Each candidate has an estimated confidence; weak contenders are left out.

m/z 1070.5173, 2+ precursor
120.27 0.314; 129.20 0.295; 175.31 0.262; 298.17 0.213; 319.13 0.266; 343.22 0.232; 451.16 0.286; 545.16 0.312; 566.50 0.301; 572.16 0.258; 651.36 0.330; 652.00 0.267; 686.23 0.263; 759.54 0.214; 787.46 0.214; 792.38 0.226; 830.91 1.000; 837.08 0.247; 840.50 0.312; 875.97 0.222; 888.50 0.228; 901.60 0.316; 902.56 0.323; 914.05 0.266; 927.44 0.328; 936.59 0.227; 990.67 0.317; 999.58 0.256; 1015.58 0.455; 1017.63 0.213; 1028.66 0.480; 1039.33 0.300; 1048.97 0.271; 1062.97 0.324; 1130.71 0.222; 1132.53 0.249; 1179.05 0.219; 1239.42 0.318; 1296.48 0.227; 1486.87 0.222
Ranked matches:
1) AFFDSAAEGLDDLAGSIERR - 0.90
Chemical formula: C92H142N26O33 | Calculated monoisotopic mass: 2139.0233 Da | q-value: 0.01 | Measured neutral mass: 2139.020 Da | Order not shown by the fragments: A1-D4, S5-E8, G9-L10, L13-R19
Interpreted peaks:
120.27 0.314 (imm(F)); 129.20 0.295 (none); 175.31 0.262 (y1); 298.17 0.213 (none); 319.13 0.266 (none); 343.22 0.232 (none); 451.16 0.286 (none); 545.16 0.312 (none); 566.50 0.301 (y10^2); 572.16 0.258 (none); 651.36 0.330 (y12^2); 652.00 0.267 (none); 686.23 0.263 (none); 759.54 0.214 (none); 787.46 0.214 (none); 792.38 0.226 (none); 830.91 1.000 (y16^2); 837.08 0.247 (none); 840.50 0.312 (none); 875.97 0.222 (none); 888.50 0.228 (none); 901.60 0.316 (y8); 902.56 0.323 (none); 914.05 0.266 (none); 927.44 0.328 (none); 936.59 0.227 (none); 990.67 0.317 (none); 999.58 0.256 (y9-NH3); 1015.58 0.455 (none); 1017.63 0.213 (none); 1028.66 0.480 (none); 1039.33 0.300 (none); 1048.97 0.271 (none); 1062.97 0.324 (none); 1130.71 0.222 (none); 1132.53 0.249 (none); 1179.05 0.219 (none); 1239.42 0.318 (b12); 1296.48 0.227 (none); 1486.87 0.222 (none)

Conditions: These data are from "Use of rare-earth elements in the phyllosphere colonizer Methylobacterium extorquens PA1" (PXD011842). The sample comes from Methylorubrum extorquens PA1. Conditions of this sample: strain: PA1; material: bacterial cells. Enzyme: trypsin. Spectra from Orbitrap Fusion, fragmentation method HCD. Fragment tolerance: 0.5 m/z.